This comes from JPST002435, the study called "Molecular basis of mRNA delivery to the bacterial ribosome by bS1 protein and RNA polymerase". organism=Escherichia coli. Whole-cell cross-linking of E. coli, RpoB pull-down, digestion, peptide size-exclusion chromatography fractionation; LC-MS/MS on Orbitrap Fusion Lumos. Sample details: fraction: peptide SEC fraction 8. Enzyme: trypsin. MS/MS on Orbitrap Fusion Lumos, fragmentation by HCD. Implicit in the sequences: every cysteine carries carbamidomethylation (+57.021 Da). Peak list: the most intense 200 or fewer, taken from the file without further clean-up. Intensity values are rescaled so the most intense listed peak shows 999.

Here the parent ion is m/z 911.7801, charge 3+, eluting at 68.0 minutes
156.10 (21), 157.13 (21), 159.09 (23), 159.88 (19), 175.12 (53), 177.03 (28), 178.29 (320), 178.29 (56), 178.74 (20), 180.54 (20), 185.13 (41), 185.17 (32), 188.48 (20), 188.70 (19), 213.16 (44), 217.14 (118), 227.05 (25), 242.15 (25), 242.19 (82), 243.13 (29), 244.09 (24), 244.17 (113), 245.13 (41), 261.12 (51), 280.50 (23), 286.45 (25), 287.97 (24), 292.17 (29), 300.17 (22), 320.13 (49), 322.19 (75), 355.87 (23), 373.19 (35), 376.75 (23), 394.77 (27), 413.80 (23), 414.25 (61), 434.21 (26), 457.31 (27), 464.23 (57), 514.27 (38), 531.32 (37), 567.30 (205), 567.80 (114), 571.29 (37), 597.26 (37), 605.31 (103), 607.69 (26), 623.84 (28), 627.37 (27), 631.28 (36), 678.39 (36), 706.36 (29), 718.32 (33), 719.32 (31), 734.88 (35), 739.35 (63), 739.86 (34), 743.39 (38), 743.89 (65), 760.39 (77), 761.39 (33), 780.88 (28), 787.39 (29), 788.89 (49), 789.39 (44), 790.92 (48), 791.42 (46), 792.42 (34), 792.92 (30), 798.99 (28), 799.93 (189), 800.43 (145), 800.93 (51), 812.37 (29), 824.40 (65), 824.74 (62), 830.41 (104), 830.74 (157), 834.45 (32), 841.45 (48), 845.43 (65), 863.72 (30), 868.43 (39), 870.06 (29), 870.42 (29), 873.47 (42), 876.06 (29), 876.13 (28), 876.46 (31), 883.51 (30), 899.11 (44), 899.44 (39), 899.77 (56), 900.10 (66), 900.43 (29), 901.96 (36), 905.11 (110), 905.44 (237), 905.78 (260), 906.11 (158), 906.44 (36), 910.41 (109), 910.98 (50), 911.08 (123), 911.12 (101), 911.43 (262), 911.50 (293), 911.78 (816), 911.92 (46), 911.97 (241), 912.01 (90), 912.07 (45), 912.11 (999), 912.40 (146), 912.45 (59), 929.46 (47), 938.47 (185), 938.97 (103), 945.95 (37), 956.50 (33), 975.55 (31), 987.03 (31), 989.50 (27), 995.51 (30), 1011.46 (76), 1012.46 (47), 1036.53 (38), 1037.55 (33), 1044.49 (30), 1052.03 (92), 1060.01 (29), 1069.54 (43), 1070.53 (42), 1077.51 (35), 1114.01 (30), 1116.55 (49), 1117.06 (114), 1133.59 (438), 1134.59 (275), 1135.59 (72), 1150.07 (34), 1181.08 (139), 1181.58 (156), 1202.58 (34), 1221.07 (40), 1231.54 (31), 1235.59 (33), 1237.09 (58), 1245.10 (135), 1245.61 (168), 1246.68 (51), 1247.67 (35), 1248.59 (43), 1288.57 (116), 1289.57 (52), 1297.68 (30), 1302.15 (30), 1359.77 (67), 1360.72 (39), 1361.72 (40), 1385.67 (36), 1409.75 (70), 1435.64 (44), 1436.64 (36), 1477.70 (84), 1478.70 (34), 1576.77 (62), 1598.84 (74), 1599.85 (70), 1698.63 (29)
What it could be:
1) MLQEENIWIVGTAGEADHTLYQSK: 0.90
Modified residues: none
Molecular formula: C120H185N31O40S
Theoretical neutral mass: 2732.3116 Da
Error: +2.5 ppm
Bonds covered: 9 of 23
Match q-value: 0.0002
Observed mass: 2732.318 Da
Residues whose order the peaks leave open: M1-L2, N6-I7, G11-A13, G14-K24
Peak assignments:
* 159.09 = W immonium
* 217.14 = a2
* 245.13 = b2
* 373.19 = b3
* 631.28 = b5
* 739.35 = y14^2+
* 739.86 = y14^2+ isotope
* 788.89 = y15^2+
* 789.39 = y15^2+ isotope
* 830.41 = y22^3+
* 830.74 = y22^3+ isotope
* 845.43 = y16^2+
* 911.78 = precursor^3+
* 929.46 = y17-H2O^2+
* 938.47 = y17^2+
* 938.97 = y17^2+ isotope
* 1044.49 = b8
* 1052.03 = y19^2+
* 1116.55 = y20^2+
* 1117.06 = y20^2+ isotope
* 1181.08 = y21^2+
* 1181.58 = y21^2+ isotope
* 1245.10 = y22^2+
* 1245.61 = y22^2+ isotope
* 1248.59 = y11
* 1477.70 = y14
* 1478.70 = y14 isotope
* 1576.77 = y15